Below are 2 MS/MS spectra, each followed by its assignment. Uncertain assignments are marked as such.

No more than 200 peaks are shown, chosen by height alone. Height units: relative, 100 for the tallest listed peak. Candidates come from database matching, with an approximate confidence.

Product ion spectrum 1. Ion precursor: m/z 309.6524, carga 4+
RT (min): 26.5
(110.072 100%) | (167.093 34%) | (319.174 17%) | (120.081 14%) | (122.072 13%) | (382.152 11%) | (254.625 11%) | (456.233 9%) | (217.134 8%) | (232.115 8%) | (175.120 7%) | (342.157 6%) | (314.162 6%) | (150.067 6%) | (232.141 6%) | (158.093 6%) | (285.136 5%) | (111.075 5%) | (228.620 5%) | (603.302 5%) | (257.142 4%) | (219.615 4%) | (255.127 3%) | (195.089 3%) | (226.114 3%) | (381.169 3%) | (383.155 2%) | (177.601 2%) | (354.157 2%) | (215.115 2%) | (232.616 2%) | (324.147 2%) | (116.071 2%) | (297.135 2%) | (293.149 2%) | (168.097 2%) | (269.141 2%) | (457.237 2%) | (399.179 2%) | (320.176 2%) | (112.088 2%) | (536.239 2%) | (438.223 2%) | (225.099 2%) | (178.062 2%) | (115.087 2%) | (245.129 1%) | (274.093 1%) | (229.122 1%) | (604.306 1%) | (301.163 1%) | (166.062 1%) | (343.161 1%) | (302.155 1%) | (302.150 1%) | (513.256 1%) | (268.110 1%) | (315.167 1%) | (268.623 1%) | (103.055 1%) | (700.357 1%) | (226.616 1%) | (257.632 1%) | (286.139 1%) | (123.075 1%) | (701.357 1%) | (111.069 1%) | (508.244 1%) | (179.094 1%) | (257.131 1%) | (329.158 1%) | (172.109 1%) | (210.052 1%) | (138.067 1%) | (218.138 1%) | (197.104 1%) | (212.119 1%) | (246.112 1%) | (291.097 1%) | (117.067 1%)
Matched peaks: [(110.072, "imm(H)"), (111.075, "imm(H)+i"), (112.088, "imm(R-NH3)"), (120.081, "imm(F)"), (158.093, "y1-NH3"), (167.093, "a1"), (168.097, "a1+i"), (175.120, "y1"), (195.089, "b1"), (197.104, "internal HS-CO"), (215.115, "y2-NH3"), (217.134, "internal PF-CO"), (218.138, "internal PF-CO+i"), (219.615, "y4-H2O(2+)"), (225.099, "internal HS"), (228.620, "y4(2+)"), (229.122, "y4(2+)+i"), (232.141, "y2"), (245.129, "internal PF"), (257.142, "internal FH-CO"), (268.623, "b4(2+)"), (285.136, "internal FH"), (286.139, "internal FH+i"), (293.149, "y5-H2O(2+)"), (301.163, "y3-H2O"), (302.150, "y3-NH3"), (302.155, "y5(2+)"), (314.162, "a2"), (315.167, "a2+i"), (319.174, "y3"), (320.176, "y3+i"), (324.147, "b2-H2O"), (342.157, "b2"), (343.161, "b2+i"), (381.169, "b3-H2O"), (399.179, "b3"), (438.223, "y4-H2O"), (456.233, "y4"), (457.237, "y4+i"), (508.244, "a4"), (536.239, "b4"), (603.302, "y5"), (604.306, "y5+i"), (700.357, "y6"), (701.357, "y6+i")]
Proposed sequence: (cam)-HFGHPFHSGR - 0.70 / H(cam)FGHPFHSGR - 0.20
These differ only in where the modification sits.

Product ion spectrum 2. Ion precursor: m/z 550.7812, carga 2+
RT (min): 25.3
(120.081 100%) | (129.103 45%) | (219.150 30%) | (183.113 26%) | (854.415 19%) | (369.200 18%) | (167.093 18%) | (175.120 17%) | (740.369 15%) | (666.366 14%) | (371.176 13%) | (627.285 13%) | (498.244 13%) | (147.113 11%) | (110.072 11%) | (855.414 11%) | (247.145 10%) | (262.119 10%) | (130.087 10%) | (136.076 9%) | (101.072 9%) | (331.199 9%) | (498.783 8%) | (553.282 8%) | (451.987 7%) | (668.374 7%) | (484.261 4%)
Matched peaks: [(110.072, "imm(H)"), (120.081, "imm(F)"), (175.120, "y1"), (219.150, "a2"), (247.145, "b2"), (262.119, "internal FN"), (369.200, "y2"), (498.244, "y3"), (627.285, "y4"), (740.369, "y5"), (854.415, "y6"), (855.414, "y6+i")]
Proposed sequence: VFNLEEH(cam)R - 0.75 / something unlisted - 0.25

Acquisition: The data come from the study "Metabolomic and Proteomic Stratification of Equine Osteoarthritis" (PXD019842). Sample: Equus caballus. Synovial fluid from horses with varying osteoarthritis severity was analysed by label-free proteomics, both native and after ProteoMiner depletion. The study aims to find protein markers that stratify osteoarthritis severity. Conditions of this sample: material: synovial fluid; extract: native (no depletion). Protease used: trypsin. The instrument used was Q Exactive.